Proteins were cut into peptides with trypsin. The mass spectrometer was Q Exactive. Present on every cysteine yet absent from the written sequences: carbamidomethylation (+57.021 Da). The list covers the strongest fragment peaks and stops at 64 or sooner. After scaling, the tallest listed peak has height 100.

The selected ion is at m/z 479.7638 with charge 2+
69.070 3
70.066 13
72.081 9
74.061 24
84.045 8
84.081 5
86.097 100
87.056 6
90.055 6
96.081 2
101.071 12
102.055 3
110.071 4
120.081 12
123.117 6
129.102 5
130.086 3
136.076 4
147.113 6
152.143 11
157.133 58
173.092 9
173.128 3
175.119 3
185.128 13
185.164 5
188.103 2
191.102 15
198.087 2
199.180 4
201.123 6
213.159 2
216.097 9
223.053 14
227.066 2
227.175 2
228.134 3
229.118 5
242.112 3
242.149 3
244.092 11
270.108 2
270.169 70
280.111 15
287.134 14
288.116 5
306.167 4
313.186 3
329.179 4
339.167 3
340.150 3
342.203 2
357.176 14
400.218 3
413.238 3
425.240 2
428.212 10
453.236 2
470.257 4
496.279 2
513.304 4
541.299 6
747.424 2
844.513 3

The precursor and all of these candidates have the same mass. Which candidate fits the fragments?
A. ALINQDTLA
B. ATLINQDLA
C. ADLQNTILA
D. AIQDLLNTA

It's D: AIQDLLNTA. Compare the matched b and y ions: 2 for A, 3 for B, 2 for C and 6 for D.

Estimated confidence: almost certain
Ion assignments: T immonium 74.061 | Q-NH3 immonium 84.045 | L/I immonium 86.097 | N immonium 87.056 | y1 90.055 | Q immonium 101.071 | a2 157.133 | y2-H2O 173.092 | b2 185.128 | internal-NT-CO 188.103 | y2 191.102 | internal-NT-H2O 198.087 | internal-LL-CO 199.180 | internal-DL-CO 201.123 | internal-NT 216.097 | internal-LL 227.175 | internal-LN 228.134 | internal-DL 229.118 | internal-IQ 242.149 | internal-QD 244.092 | y3-H2O 287.134 | y3-NH3 288.116 | b3 313.186 | internal-LNT 329.179 | internal-DLL 342.203 | internal-IQD 357.176 | y4-H2O 400.218 | b4 428.212 | internal-IQDL 470.257 | y5-H2O 513.304 | b5 541.299